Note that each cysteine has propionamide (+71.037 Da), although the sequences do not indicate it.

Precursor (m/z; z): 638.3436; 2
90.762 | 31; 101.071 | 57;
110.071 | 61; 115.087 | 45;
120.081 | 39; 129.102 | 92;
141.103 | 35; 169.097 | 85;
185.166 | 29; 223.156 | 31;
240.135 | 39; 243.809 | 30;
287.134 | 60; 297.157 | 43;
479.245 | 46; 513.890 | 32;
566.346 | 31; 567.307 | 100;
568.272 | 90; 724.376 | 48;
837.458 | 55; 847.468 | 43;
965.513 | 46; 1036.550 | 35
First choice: AAPAQLRPPSPGN
How sure: 99%
Formula: C55H90N18O17
Bonds covered: 7 of 12
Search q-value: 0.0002
Source protein: Microtubule associated protein 7 (MAP7, A0AAF6DLK6)
Organism: Bos taurus
Cleavage: one end was not made by the enzyme
Fragment matches: 287.13 y3, 568.27 y6, 724.38 y7, 837.46 y8, 965.51 y9, 1036.55 y10, 567.31 y11(2+), 240.14 b3, 115.09 a2, 141.10 internal AP-28, 169.10 internal AP, 297.16 internal PAQ, 101.07 imm(Q)

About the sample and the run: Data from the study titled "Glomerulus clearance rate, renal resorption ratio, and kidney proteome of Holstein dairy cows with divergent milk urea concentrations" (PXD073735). The sample was sourced from Bos taurus. Experimental condition: strain: German Holstein; material: kidney cortex and medulla; medium: total mixed ration, 15% crude protein. Enzymatic digestion was performed using trypsin. What were the spectra measured on? Q Exactive HF.